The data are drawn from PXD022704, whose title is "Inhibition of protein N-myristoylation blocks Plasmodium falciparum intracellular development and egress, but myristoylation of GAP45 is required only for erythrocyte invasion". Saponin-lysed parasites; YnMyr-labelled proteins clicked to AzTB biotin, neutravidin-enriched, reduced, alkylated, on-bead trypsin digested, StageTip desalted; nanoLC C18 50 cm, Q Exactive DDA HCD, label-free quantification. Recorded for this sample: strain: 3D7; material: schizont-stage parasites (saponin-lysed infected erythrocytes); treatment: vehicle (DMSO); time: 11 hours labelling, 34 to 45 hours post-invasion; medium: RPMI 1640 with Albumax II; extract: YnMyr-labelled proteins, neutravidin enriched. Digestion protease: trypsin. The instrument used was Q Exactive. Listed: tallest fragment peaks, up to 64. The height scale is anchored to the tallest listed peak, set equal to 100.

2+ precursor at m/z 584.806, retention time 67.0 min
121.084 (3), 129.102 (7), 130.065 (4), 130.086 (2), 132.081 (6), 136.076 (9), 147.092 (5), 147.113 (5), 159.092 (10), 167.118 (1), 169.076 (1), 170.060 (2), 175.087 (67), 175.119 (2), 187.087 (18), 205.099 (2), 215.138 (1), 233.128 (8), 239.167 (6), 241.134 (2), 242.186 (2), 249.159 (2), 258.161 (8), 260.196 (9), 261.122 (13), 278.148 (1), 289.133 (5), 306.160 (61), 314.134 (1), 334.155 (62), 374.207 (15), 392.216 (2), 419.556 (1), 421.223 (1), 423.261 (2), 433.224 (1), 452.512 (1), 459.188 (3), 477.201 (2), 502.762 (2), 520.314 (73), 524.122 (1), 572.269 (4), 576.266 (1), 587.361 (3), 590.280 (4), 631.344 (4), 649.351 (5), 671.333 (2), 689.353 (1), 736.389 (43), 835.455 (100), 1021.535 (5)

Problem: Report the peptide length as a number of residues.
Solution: Residue count: 9.

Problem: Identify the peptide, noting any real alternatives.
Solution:
1) FWVSEPYLK [0.99]

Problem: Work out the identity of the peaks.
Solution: 129.102 y1-18, 130.086 y1-17, 136.076 imm Y, 147.113 y1, 159.092 imm W, 233.128 int PY-28, 242.186 y2-18, 260.196 y2, 261.122 int PY, 306.160 a2, 314.134 int SEP, 334.155 b2, 374.207 int PYL, 423.261 y3, 433.224 b3, 477.201 int SEPY, 502.762 y8-17(2+), 520.314 y4, 631.344 y5-18, 649.351 y5, 736.389 y6, 835.455 y7, 1021.535 y8

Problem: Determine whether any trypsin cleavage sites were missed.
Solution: None present.